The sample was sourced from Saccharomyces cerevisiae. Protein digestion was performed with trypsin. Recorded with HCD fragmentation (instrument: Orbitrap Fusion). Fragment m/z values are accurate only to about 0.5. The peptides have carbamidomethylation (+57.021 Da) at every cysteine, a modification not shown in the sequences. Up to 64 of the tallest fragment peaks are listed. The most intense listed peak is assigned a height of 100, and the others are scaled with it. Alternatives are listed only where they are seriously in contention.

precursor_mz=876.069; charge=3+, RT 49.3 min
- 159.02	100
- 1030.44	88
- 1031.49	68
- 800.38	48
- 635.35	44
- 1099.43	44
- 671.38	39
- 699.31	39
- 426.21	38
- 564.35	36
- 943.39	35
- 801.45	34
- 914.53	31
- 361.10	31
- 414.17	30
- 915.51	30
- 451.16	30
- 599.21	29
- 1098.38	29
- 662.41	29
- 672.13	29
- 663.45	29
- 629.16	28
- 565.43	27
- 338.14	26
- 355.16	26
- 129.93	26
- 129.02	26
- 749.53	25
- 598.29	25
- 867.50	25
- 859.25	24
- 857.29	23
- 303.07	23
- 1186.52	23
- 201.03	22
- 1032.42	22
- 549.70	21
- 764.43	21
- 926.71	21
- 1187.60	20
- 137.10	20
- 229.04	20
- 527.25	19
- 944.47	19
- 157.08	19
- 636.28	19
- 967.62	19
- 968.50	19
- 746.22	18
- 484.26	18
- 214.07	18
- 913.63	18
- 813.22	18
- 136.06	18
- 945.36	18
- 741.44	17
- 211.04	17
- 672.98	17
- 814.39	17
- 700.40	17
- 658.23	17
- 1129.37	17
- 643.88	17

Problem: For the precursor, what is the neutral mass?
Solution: That works out to 2625.185 Da: (m/z − 1.00728) × 3.

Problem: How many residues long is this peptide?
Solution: It contains 25 residues.

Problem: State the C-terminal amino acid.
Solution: Lysine, K.

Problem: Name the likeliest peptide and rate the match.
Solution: DINNHATSNMWGVGVSEDTGDASIK(+8)
ID confidence: very high, 99%
Alternatives: none in contention

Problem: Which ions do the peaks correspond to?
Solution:
y1-H2O 137.10
immonium W 159.02
a2 201.03
b2-H2O 211.04
b2 229.04
y3-NH3 338.14
y3 355.16
y4 426.21
b9++ 484.26
b10++ 549.70
y6 598.29
b12-H2O++ 662.41
b12++ 671.38
y7 699.31
y7 M+1 700.40
b14++ 749.53
y23+++ 800.38
y8 814.39
y9 943.39
y9 M+1 944.47
y10 1030.44
y10 M+1 1031.49
b10 1098.38
y11 1129.37
y12 1186.52
y12 M+1 1187.60

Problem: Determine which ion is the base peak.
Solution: That peak, m/z 159.02, is immonium W: the immonium ion of tryptophan.

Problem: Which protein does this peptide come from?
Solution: 2-isopropylmalate synthase 2, mitochondrial (LEU9, Q12166), residues 561 to 585.

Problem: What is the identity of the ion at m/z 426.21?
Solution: The ion y4 accounts for m/z 426.21: the last 4 residues (ASIK), charge 1+.